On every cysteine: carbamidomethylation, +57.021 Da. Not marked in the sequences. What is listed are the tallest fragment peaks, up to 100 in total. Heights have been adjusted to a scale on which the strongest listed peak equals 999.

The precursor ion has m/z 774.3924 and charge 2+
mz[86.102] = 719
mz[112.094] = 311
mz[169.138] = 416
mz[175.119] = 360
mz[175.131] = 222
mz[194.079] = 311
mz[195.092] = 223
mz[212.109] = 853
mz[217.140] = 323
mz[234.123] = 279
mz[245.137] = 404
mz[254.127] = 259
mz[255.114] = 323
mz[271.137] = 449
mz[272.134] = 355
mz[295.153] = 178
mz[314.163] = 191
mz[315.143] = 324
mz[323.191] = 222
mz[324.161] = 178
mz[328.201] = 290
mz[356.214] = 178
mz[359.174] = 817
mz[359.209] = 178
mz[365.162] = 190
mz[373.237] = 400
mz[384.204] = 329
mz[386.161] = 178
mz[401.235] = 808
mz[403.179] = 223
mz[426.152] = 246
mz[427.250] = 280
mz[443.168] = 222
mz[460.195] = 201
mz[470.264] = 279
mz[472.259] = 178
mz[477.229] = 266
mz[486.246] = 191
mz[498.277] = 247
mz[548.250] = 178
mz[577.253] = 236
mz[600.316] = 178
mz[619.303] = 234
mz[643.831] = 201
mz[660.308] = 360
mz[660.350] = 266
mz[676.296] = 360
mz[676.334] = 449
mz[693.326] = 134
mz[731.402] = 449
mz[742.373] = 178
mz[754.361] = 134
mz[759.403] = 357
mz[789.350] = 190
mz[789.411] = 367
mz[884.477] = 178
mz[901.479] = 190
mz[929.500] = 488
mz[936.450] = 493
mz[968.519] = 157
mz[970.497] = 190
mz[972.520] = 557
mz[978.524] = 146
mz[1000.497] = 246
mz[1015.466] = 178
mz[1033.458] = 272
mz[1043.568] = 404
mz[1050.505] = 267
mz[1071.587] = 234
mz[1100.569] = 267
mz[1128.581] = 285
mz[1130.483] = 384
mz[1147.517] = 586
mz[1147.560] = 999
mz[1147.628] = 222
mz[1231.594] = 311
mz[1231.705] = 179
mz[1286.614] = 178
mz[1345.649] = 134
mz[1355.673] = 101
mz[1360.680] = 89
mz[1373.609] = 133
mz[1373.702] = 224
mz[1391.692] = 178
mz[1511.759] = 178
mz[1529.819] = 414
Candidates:
1) LMRPNFIGAAGMNR [high, 99%]
Backbone bonds with an ion: 11 of 13 | Species: Helicobacter pylori | Measured neutral mass: 1546.770 Da
Interpreted peaks: 175.12 = y1, 217.14 = a2, 245.14 = b2, 272.13 = y2-NH3, 359.17 = internal-PNF, 373.24 = a3, 384.20 = b3-NH3, 401.24 = b3, 403.18 = y3-NH3, 460.20 = y4-NH3, 472.26 = internal-PNFI, 477.23 = y4, 498.28 = b4, 548.25 = y5, 600.32 = internal-PNFIGA, 619.30 = y6, 643.83 = y12-NH3^2, 676.33 = y7, 731.40 = a6, 742.37 = b6-NH3, 759.40 = b6, 789.41 = y8, 929.50 = b8, 936.45 = y9, 1033.46 = y10-NH3, 1050.51 = y10, 1071.59 = b10, 1128.58 = b11, 1147.56 = y11, 1286.61 = y12-NH3, 1355.67 = b13-H2O, 1373.70 = b13

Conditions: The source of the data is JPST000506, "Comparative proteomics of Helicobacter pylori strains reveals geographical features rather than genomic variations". Conditions of this sample: organism: Helicobacter pylori. Protease for the digest: trypsin.